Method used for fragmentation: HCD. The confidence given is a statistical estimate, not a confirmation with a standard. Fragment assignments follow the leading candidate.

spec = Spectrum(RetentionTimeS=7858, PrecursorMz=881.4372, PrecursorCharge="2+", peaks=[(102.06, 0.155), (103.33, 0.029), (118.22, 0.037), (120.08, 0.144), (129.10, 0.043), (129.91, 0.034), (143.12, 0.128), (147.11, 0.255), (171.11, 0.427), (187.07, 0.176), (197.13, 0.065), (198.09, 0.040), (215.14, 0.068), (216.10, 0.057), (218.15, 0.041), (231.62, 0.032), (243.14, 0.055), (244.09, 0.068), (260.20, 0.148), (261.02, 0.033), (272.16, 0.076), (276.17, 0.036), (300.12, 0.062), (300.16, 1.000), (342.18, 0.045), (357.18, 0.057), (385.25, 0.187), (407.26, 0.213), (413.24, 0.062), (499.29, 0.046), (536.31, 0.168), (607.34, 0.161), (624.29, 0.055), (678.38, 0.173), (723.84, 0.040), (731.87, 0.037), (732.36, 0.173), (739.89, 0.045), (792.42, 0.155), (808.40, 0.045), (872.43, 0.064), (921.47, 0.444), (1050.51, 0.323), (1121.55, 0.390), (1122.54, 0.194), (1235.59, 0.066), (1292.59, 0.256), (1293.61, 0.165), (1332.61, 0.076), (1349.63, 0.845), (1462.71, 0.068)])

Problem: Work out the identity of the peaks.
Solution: 147.11 y1 | 260.20 y2 | 407.26 y3 | 536.31 y4 | 607.34 y5 | 678.38 y6 | 792.42 y7 | 921.47 y8 | 1050.51 y9 | 1121.55 y10 | 1235.59 y11 | 1349.63 y13 | 1462.71 y14 | 731.87 y14(2+) | 171.11 b2 | 300.16 b3 | 413.24 b4 | 129.10 y1-H2O | 1332.61 y13-NH3 | 624.29 b7-NH3 | 143.12 a2 | 272.16 a3 | 385.25 a4 | 872.43 prec-H2O(2+) | 187.07 GE internal | 215.14 EI-CO internal | 216.10 EN-CO internal | 243.14 EI internal | 244.09 EN internal | 342.18 IGGN internal | 357.18 GEIG internal | 102.06 E immonium | 120.08 F immonium

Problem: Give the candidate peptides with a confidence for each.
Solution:
#1 IGEIGGNAEENAAEFLK, 0.99